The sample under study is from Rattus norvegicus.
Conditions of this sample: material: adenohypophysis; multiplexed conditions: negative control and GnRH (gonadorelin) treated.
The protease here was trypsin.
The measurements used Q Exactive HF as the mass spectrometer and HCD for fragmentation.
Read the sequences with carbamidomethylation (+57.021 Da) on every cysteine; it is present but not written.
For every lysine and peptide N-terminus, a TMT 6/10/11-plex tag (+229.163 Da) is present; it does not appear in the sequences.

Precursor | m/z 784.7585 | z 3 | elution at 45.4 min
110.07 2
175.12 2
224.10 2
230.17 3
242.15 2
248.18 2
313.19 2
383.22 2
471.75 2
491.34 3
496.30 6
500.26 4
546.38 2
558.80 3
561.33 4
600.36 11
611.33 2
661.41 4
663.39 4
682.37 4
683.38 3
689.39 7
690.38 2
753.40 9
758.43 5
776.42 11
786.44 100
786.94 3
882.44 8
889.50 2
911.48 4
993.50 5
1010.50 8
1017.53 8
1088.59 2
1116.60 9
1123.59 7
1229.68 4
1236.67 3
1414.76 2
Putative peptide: TMVQSPSGVILQEAADIHAR (confidence 99%)
Mods: only the fixed ones | Error: +2.8 ppm | Intensity explained: 37% | Cleavages seen: 14 of 19 | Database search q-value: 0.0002 | Source protein: Desmoplakin (Dsp, F1LMV6) | Position in protein: 990-1009 | Taxon: Rattus norvegicus | Measured neutral mass: 2351.254 Da | Residues the ladder does not order: T1-V3, P6-G8, H18-A19
Peak labels: 776.42 [b5+], 1116.60 [b9+], 753.40 [y7+], 1010.50 [y9+], 1017.53 [b8+], 882.44 [y8+], 1123.59 [y10+], 689.39 [b4+], 496.30 [y4+], 682.37 [y6+], 561.33 [b3+], 1229.68 [b10+], 230.17 [cleaved tag], 1236.67 [y11+], 611.33 [y5+], 175.12 [y1+], 383.22 [y3+], 110.07 [imm. H]